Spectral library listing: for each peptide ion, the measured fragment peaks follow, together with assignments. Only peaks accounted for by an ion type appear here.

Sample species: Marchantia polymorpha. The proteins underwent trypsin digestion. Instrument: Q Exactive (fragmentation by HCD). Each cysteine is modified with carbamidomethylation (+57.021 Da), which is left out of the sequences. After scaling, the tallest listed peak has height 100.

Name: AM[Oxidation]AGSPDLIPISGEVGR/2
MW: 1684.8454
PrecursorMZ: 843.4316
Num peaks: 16
102.056 9 immonium E
175.120 17 y1
219.080 30 b2
226.119 6 b3-CH4SO
290.118 5 b3
331.209 5 y3
370.175 8 b5-CH4SO
416.159 10 b5-H2O
434.172 13 b5
439.254 6 int. PDLI
604.309 8 y6
814.446 100 y8
927.515 23 y9
1040.606 8 y10
1252.695 43 y12
1467.779 7 y15
ID confidence: near certain, 99%

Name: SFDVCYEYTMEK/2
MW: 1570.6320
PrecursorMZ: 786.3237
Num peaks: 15
102.056 9 immonium E
120.081 31 immonium F
129.103 27 y1-H2O
130.087 7 y1-NH3
136.076 15 immonium Y
147.113 16 y1
207.113 100 a2
235.109 41 b2
350.135 74 b3
407.201 8 y3
508.243 16 y4
671.310 7 y5
963.409 15 y7
1123.433 23 y8
1337.524 10 y10
ID confidence: near certain, 99%

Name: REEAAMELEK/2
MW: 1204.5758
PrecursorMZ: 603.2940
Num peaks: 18
102.056 61 immonium E
104.053 16 immonium M
129.103 100 y1-H2O
130.087 60 y1-NH3
147.113 95 y1
258.145 59 y2-H2O
276.157 38 y2
389.239 17 y3
557.269 19 b5
594.286 12 parent-H2O++
594.790 26 parent-NH3++
688.303 35 b6
791.388 33 y7
817.352 93 b7
902.443 19 y8-H2O
920.424 30 y8
930.429 34 b8
1059.486 54 b9
ID confidence: near certain, 99%

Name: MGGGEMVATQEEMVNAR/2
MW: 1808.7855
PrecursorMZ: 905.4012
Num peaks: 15
102.056 20 immonium E
104.054 12 immonium M
175.121 20 y1
244.093 13 int. GGE
360.201 26 y3
432.156 33 b5
459.267 23 y4
563.192 25 b6
590.305 22 y5
719.345 16 y6
848.394 16 y7
976.452 17 y8
1077.490 47 y9
1148.543 100 y10
1247.596 43 y11
ID confidence: near certain, 99%

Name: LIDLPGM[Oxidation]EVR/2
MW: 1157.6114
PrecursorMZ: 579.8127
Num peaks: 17
102.056 8 immonium E
155.083 4 int. PG
175.120 15 y1
199.181 100 a2
201.124 16 int. ID-CO
227.175 43 b2
229.120 14 int. ID
274.188 10 y2
342.203 93 b3
352.672 19 y6++
409.218 6 y7++
607.279 6 y5
640.344 56 y6-CH4SO
704.341 93 y6
817.420 16 y7
868.459 34 y8-CH4SO
932.454 40 y8
ID confidence: near certain, 99%